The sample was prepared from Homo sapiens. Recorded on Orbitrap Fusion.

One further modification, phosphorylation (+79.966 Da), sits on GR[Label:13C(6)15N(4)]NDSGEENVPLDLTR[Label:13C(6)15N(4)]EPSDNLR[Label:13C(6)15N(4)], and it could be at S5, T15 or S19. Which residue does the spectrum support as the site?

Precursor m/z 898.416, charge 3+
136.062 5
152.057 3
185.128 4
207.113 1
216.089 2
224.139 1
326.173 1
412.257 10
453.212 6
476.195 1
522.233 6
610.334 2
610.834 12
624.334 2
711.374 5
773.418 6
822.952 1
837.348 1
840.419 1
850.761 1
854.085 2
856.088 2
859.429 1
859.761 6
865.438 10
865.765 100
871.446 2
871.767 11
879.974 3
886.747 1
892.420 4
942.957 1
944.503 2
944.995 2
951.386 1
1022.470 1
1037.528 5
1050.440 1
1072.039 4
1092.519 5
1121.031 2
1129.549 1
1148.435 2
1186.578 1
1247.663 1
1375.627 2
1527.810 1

It is S5, and not T15, that fits y10²⁺ at 610.834, y13²⁺ at 773.418 and y18²⁺ at 1037.528. Agreement with y10²⁺ at 610.834, y13²⁺ at 773.418 and y18²⁺ at 1037.528 is found for S5 but not for S19. The modified residue is S5: GR[Label:13C(6)15N(4)]NDS[Phospho]GEENVPLDLTR[Label:13C(6)15N(4)]EPSDNLR[Label:13C(6)15N(4)].

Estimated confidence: 99%
Identified fragments: {"185.13": "y1", "207.11": "b2-NH3", "224.14": "b2", "326.17": "internal PLD", "412.26": "y3", "453.21": "b4", "476.20": "b9-H3PO4²⁺", "522.23": "b5-H3PO4", "610.83": "y10²⁺", "711.37": "y6", "773.42": "y13²⁺", "822.95": "y14²⁺", "837.35": "b8-H3PO4", "840.42": "y7", "865.77": "precursor-H3PO4³⁺", "879.97": "y15²⁺", "892.42": "precursor-H2O³⁺", "942.96": "b17-H3PO4²⁺", "944.50": "y16²⁺", "945.00": "y16²⁺ M+1", "951.39": "b9-H3PO4", "1037.53": "y18²⁺", "1072.04": "y19-H3PO4²⁺", "1092.52": "b20-H3PO4²⁺", "1121.03": "y19²⁺", "1129.55": "y20-H3PO4²⁺", "1148.44": "b10", "1186.58": "y21-H3PO4²⁺", "1375.63": "b13-H3PO4", "1527.81": "y13-H2O"}